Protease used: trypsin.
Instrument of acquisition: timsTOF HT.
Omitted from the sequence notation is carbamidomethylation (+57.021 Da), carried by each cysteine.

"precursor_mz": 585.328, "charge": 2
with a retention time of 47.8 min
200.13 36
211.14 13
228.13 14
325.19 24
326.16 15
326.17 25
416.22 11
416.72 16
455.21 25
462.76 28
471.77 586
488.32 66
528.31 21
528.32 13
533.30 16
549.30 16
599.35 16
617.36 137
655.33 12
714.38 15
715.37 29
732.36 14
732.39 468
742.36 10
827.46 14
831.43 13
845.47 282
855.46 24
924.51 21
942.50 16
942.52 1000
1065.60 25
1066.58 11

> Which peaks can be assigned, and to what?
| m/z | ion |
|---|---|
| 488.32 | y4 |
| 617.36 | y5 |
| 732.39 | y6 |
| 845.47 | y7 |
| 942.52 | y8 |
| 471.77 | y8(2+) |
| 528.31 | y9(2+) |
| 228.13 | b2 |
| 325.19 | b3 |
| 599.35 | y5-18 |
| 714.38 | y6-18 |
| 715.37 | y6-17 |
| 827.46 | y7-18 |
| 924.51 | y8-18 |
| 462.76 | y8-18(2+) |
| 326.17 | int(PLD) |
| 455.21 | int(PLDE) |
| 655.33 | int(PLDESL) |

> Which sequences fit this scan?
NLPLDESLLR (99%)

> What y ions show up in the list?
y4, y5, y6, y7, y8 and y9.